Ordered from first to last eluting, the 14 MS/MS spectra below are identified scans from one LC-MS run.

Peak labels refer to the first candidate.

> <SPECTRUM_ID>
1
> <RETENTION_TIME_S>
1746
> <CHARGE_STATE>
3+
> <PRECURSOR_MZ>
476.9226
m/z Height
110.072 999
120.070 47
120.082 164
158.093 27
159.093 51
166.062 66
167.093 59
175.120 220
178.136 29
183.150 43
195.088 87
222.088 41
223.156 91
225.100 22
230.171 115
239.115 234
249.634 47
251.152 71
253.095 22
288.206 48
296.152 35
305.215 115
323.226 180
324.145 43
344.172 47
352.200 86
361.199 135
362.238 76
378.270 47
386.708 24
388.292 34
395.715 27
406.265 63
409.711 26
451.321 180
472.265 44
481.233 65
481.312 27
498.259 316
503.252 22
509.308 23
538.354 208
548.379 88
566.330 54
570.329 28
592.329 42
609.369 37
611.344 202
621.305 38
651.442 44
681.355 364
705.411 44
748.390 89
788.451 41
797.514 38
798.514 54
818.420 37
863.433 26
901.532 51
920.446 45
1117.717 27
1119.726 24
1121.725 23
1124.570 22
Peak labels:
110.072	immonium H
120.082	immonium F
158.093	y1-NH3
159.093	immonium W
175.120	y1
223.156	int HI-CO
225.100	int DH-CO
249.634	y3++
251.152	int HI
253.095	int DH
296.152	int HW-CO
305.215	intact tag
324.145	int HW
344.172	y2-NH3
361.199	y2
362.238	b1
409.711	b5++
481.233	y3-NH3
481.312	a2
498.259	y3
509.308	b2
566.330	b3
611.344	y4
681.355	b4
818.420	b5
863.433	y6
920.446	y7
Proposed peptide: (tmtpro)-GFGDHIHWR [0.99]
Chemical formula: C60[13C]7H94N18[15N]2O15; Theoretical neutral mass: 1427.7383 Da; Protein match: Thioredoxin domain-containing protein 12 (Txndc12, Q9CQU0); Organism: Mus musculus; Observed mass: 1427.746 Da

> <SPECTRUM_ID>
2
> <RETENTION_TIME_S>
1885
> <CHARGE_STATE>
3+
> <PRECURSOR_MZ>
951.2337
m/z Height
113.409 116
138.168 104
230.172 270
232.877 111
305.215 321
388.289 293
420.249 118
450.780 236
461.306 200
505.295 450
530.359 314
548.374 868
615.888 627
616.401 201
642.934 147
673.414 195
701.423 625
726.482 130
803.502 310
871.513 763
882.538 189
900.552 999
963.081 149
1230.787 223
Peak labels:
305.215	intact tag
450.780	y6++
505.295	b2
548.374	y2
615.888	b6++
701.423	b4
726.482	int PVPK(tmtpro)
803.502	y5
882.538	y6-H2O
900.552	y6
1230.787	b6
Proposed peptide: (tmtpro)-AEPVPK(tmtpro)PPPETTVPPGTPK(tmtpro) [0.90]
Chemical formula: C113[13C]21H218N24[15N]6O36; Theoretical neutral mass: 2850.6677 Da; Protein match: Protein bassoon (Bsn, O88737); Organism: Mus musculus; Observed mass: 2850.679 Da

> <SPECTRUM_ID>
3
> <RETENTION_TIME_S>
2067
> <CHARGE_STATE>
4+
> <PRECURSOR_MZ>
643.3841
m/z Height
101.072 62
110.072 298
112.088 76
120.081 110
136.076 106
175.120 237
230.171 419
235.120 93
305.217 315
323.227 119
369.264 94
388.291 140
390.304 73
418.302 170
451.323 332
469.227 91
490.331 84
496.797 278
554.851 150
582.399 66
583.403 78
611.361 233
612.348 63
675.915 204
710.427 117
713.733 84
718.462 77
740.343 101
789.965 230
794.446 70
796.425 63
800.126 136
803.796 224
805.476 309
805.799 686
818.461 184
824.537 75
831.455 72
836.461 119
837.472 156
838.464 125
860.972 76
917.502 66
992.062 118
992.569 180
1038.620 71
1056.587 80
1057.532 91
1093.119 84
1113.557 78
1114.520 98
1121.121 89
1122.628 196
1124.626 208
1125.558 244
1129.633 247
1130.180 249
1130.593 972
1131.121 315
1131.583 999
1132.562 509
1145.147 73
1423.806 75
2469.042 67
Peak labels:
101.072	immonium Q
112.088	immonium R-NH3
305.217	intact tag
369.264	b1++
451.323	y1
490.331	b3++
496.797	y5++
554.851	b4++
675.915	b6++
718.462	y3-NH3
789.965	b8++
917.502	y12++
Proposed peptide: (tmtpro)-K(tmtpro)LEELELDEQQRK(tmtpro) [0.99]
Chemical formula: C94[13C]21H195N23[15N]6O35; Theoretical neutral mass: 2569.4897 Da; Protein match: Dual specificity mitogen-activated protein kinase kinase 1 (Map2k1, P31938); Organism: Mus musculus; Observed mass: 2569.507 Da

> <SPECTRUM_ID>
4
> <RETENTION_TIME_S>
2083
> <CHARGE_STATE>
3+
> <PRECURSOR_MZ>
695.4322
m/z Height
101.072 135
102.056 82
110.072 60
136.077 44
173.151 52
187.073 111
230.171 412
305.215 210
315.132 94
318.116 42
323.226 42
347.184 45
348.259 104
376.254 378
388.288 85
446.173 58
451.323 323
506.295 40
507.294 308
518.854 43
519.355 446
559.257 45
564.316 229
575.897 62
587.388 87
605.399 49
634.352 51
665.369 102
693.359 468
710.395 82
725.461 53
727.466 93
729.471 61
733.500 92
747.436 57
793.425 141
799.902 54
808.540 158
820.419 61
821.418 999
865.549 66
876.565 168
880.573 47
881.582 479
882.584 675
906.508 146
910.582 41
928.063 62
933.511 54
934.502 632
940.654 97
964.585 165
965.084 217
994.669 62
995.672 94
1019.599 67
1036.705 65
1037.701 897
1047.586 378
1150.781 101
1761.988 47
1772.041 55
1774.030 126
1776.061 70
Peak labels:
101.072	immonium Q
102.056	immonium E
187.073	int GE
305.215	intact tag
315.132	int GEQ
318.116	int MGE
348.259	a1
376.254	b1
446.173	int MGEQ
451.323	y1
507.294	b2
519.355	y4++
564.316	b3
575.897	y5++
587.388	int PGK(tmtpro)
665.369	a4
693.359	b4
793.425	a5
821.418	b5
906.508	a6
934.502	b6
940.654	y3
1019.599	a7
1037.701	y4
1047.586	b7
1150.781	y5
Proposed peptide: (tmtpro)-AMGEQLLPGK(tmtpro)K(tmtpro) [0.99]
Chemical formula: C75[13C]21H165N17[15N]6O24S; Theoretical neutral mass: 2083.2645 Da; Protein match: Pumilio homolog 1 (Pum1, Q80U78); Organism: Mus musculus; Observed mass: 2083.275 Da

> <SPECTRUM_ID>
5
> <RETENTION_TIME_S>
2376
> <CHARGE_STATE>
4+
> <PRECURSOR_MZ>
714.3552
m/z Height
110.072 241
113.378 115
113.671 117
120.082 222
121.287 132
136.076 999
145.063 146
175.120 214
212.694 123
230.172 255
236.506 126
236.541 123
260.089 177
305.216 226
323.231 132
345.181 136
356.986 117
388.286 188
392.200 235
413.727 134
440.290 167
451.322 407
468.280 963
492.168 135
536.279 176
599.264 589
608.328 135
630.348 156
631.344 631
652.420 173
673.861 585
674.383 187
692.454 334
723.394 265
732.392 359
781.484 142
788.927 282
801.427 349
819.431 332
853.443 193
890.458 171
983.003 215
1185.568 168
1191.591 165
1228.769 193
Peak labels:
136.076	immonium Y
145.063	int SG
175.120	y1
260.089	int SGD
305.216	intact tag
440.290	a1
468.280	b1
599.264	y4
630.348	y7++
631.344	b2
673.861	y8++
723.394	y9++
732.392	b3
819.431	b4
853.443	y11++
890.458	b5
Proposed peptide: (tmtpro)-YYTSASGDEMVSLK(tmtpro)DYC(cam)TR [0.99]
Chemical formula: C111[13C]14H194N26[15N]4O41S2; Theoretical neutral mass: 2853.3810 Da; Protein match: Heat shock protein HSP 90-alpha (Hsp90aa1, P07901); Organism: Mus musculus; Observed mass: 2853.392 Da

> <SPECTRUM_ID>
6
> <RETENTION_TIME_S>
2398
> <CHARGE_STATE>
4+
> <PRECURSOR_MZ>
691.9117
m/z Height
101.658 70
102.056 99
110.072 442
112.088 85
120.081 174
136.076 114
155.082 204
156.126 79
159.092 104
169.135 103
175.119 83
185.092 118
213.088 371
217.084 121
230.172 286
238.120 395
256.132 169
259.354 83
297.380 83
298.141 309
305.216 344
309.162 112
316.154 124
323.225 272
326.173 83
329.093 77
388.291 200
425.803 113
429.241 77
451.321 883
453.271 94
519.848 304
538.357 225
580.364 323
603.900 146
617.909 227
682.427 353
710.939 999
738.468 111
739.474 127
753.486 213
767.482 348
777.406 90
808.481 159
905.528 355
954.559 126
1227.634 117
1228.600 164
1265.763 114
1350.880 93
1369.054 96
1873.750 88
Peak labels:
102.056	immonium E
238.120	int PGT-H2O
256.132	int PGT
305.216	intact tag
326.173	int PVE
425.803	b2++
451.321	y1
453.271	y5++
519.848	b4++
580.364	y2
617.909	b6++
682.427	b7++
710.939	b8++
767.482	b9++
808.481	y4
905.528	y5
Proposed peptide: (tmtpro)-LK(tmtpro)TSPVEGLPGTAPDLEK(tmtpro) [0.90]
Chemical formula: C106[13C]21H213N23[15N]6O37; Theoretical neutral mass: 2763.6204 Da; Protein match: Plasma membrane calcium-transporting ATPase 2 (Atp2b2, Q9R0K7); Organism: Mus musculus; Observed mass: 2763.618 Da

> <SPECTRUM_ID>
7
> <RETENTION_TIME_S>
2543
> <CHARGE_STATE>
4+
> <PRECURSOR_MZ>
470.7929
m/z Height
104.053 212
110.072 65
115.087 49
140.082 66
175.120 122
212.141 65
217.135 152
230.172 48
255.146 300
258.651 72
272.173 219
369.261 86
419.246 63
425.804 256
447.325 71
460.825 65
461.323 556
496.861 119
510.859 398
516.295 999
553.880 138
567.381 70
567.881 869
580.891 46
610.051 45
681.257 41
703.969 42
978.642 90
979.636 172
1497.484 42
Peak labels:
104.053	immonium M
175.120	y1
255.146	y2-NH3
258.651	y4++
272.173	y2
369.261	b1++
419.246	y3
425.804	b2++
461.323	b3++
510.859	b4++
516.295	y4
567.881	b5++
Proposed peptide: (tmtpro)-K(tmtpro)LAVNMVPFPR [0.99]
Chemical formula: C75[13C]14H148N18[15N]4O19S; Theoretical neutral mass: 1879.1363 Da; Observed mass: 1879.142 Da

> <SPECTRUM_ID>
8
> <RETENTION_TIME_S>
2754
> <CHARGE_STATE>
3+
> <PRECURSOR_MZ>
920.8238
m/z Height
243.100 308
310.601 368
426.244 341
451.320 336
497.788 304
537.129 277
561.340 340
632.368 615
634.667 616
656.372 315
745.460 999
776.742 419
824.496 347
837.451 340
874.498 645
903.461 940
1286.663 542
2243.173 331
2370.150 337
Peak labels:
426.244	y4
561.340	b2
632.368	b3
745.460	b4
824.496	y8
874.498	b5
1286.663	y12
Proposed peptide: (tmtpro)-QQAIELTQEEPYSDIIATPGPR [0.90]
Chemical formula: C115[13C]7H195N29[15N]2O41; Theoretical neutral mass: 2759.4302 Da; Protein match: Double-strand-break repair protein rad21 homolog (Rad21, Q61550); Organism: Mus musculus; Observed mass: 2759.450 Da

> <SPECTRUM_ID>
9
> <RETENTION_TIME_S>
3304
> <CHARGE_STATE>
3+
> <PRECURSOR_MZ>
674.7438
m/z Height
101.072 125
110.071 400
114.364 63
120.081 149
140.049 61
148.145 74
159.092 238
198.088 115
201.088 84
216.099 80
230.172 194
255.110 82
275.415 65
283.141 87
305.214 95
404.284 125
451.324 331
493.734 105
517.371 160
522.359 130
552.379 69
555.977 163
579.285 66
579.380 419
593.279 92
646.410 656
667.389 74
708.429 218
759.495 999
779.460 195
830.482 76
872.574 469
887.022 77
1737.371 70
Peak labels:
101.072	immonium Q
198.088	int QS-H2O
201.088	int AE
216.099	int QS
305.214	intact tag
404.284	b1
451.324	y1
517.371	b2
522.359	y2
579.380	y3
646.410	b3
708.429	y4
759.495	b4
779.460	y5
872.574	b5
Proposed peptide: (tmtpro)-VLELIQSGVAEGAK(tmtpro) [0.99]
Chemical formula: C78[13C]14H158N18[15N]4O27; Theoretical neutral mass: 2021.2018 Da; Protein match: Retinal dehydrogenase 2 (Aldh1a2, Q62148); Organism: Mus musculus; Observed mass: 2021.210 Da

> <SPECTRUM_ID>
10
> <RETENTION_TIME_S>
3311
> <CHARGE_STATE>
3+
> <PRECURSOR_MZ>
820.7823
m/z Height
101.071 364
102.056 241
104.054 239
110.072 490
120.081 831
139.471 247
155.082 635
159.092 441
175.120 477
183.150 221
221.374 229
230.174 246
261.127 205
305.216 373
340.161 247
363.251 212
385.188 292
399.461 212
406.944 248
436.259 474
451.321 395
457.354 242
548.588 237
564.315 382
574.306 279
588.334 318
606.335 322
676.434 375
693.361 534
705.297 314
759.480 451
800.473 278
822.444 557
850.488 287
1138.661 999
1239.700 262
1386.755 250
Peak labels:
101.071	immonium Q
102.056	immonium E
104.054	immonium M
120.081	immonium F
175.120	y1
305.216	intact tag
436.259	b1
564.315	b2
574.306	y5
693.361	b3
800.473	y7
1138.661	y11
1239.700	y12
1386.755	y13
Proposed peptide: (tmtpro)-MQEQVPGFTPGLAILQVGDR [0.90]
Chemical formula: C103[13C]7H179N27[15N]2O32S; Theoretical neutral mass: 2459.3167 Da; Protein match: C-1-tetrahydrofolate synthase, cytoplasmic (Mthfd1, Q922D8); Organism: Mus musculus; Observed mass: 2459.325 Da

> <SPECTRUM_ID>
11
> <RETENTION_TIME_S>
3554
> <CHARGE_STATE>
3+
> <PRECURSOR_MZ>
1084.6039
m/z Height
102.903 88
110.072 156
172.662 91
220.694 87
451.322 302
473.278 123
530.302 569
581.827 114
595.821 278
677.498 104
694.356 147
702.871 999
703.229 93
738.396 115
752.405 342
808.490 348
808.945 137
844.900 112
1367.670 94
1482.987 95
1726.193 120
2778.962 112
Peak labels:
110.072	immonium H
451.322	y1
473.278	b5++
530.302	b6++
595.821	b7++
677.498	y3
694.356	b9-NH3++
702.871	b9++
752.405	b10++
808.490	b4
808.945	b11++
Proposed peptide: (tmtpro)-YLVQHNMVDVLVTTAGGVEEDLIK(tmtpro) [0.90]
Chemical formula: C133[13C]14H241N31[15N]4O44S; Theoretical neutral mass: 3250.7768 Da; Protein match: Deoxyhypusine synthase (Dhps, Q3TXU5); Organism: Mus musculus; Observed mass: 3250.790 Da

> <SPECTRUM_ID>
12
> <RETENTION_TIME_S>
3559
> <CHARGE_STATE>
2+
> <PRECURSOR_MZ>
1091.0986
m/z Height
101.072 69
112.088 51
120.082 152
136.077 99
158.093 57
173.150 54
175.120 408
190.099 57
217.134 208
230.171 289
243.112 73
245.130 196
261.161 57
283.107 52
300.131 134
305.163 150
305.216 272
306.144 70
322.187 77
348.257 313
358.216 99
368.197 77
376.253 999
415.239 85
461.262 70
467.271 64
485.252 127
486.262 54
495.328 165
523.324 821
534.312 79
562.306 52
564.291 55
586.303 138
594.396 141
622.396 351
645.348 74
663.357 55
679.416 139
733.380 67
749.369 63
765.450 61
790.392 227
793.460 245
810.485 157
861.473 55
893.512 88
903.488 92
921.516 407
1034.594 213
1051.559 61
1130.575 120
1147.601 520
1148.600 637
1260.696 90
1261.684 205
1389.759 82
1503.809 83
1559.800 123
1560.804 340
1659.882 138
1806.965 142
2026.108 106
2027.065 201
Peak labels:
101.072	immonium Q
112.088	immonium R-NH3
120.082	immonium F
136.077	immonium Y
158.093	y1-NH3
175.120	y1
217.134	int PF-CO
243.112	int NQ
245.130	int PF
261.161	int FI
300.131	int GNQ
305.163	y2-NH3
305.216	intact tag
306.144	int GFT
322.187	y2
348.257	a1
358.216	int LPF
376.253	b1
415.239	int PFIG
485.252	y3
495.328	a2
523.324	b2
562.306	int PFIGF
586.303	y4
594.396	a3
622.396	b3
663.357	int PFIGFT
679.416	b4
733.380	y5
790.392	y6
793.460	b5
903.488	y7
921.516	b6
1034.594	b7
1130.575	y9-NH3
1147.601	y9
1148.600	y9 M+1
1260.696	y10
1261.684	b9-NH3
1559.800	y13
Proposed peptide: (tmtpro)-AFVGNQLPFIGFTYFR [0.99]
Chemical formula: C101[13C]7H154N22[15N]2O24; Theoretical neutral mass: 2180.1743 Da; Protein match: Rho-associated protein kinase 2 (Rock2, P70336); Organism: Mus musculus; Observed mass: 2180.183 Da

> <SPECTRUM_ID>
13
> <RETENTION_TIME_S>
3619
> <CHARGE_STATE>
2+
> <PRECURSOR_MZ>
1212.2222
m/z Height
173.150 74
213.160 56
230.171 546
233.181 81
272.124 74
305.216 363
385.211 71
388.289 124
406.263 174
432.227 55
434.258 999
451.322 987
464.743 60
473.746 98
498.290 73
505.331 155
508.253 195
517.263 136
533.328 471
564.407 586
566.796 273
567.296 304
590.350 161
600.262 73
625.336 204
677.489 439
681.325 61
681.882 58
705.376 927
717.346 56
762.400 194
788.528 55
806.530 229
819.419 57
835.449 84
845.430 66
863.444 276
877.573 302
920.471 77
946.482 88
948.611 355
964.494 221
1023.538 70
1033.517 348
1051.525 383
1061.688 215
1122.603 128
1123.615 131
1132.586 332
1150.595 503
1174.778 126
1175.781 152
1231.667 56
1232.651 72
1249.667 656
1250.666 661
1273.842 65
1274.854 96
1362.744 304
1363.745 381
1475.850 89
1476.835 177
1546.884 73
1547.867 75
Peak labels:
213.160	int VI
272.124	int VGD
305.216	intact tag
385.211	int IAAE
406.263	a1
434.258	b1
451.322	y1
505.331	a2
533.328	b2
564.407	y2
590.350	b3
677.489	y3
705.376	b4
762.400	b5
788.528	y4-H2O
806.530	y4
835.449	a6
845.430	b6-H2O
863.444	b6
877.573	y5
946.482	b7-H2O
948.611	y6
964.494	b7
1023.538	a8
1033.517	b8-H2O
1051.525	b8
1061.688	y7
1122.603	a9
1123.615	a9 M+1
1132.586	b9-H2O
1150.595	b9
1174.778	y8
1175.781	y8 M+1
1231.667	b10-H2O
1249.667	b10
1250.666	b10 M+1
1273.842	y9
1274.854	y9 M+1
1362.744	b11
1363.745	b11 M+1
1475.850	b12
1546.884	b13
Proposed peptide: (tmtpro)-EVGDGTTSVVIIAAELLK(tmtpro) [0.99]
Chemical formula: C96[13C]14H189N21[15N]4O34; Theoretical neutral mass: 2422.4180 Da; Protein match: T-complex protein 1 subunit alpha (Tcp1, P11983); Organism: Mus musculus; Observed mass: 2422.430 Da

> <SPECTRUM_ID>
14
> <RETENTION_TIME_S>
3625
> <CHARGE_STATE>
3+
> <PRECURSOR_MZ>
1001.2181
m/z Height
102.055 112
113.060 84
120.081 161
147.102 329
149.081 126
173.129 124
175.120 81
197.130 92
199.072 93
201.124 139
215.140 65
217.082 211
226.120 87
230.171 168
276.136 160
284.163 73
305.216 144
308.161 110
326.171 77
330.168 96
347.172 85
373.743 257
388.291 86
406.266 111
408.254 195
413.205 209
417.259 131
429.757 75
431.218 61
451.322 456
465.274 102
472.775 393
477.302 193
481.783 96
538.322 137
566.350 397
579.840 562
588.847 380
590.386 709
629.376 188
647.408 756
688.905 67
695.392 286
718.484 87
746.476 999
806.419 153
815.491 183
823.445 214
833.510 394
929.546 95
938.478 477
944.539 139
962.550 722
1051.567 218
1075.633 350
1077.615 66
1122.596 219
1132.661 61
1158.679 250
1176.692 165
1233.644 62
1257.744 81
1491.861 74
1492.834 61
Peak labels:
102.055	immonium E
120.081	immonium F
173.129	int TV-CO
197.130	int LT-H2O
199.072	int SE-H2O
201.124	int TV
215.140	int LT
217.082	int SE
276.136	int FQ
305.216	intact tag
330.168	int SEL
347.172	int FQA
406.266	b1
431.218	int SELT
451.322	y1
477.302	b2
566.350	y2
590.386	b3
647.408	b4
695.392	y3
718.484	a5
746.476	b5
806.419	y4-NH3
815.491	b6-H2O
823.445	y4
833.510	b6
938.478	y5
944.539	b7-H2O
962.550	b7
1051.567	y6
1075.633	b8
1122.596	y7
1158.679	b9-H2O
1176.692	b9
1233.644	y8-NH3
1257.744	b10-H2O
Proposed peptide: (tmtpro)-TALGVSELTVTDLFQAIDQEDK(tmtpro) [0.99]
Chemical formula: C120[13C]14H219N27[15N]4O45; Theoretical neutral mass: 3000.6152 Da; Protein match: Lysophosphatidylcholine acyltransferase 1 (Lpcat1, Q3TFD2); Organism: Mus musculus; Observed mass: 3000.632 Da

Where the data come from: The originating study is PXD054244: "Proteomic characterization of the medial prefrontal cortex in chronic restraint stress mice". Sample from Mus musculus. Sample details: material: medial prefrontal cortex. Proteolysis was carried out with trypsin. MS instrument: Orbitrap Fusion Lumos.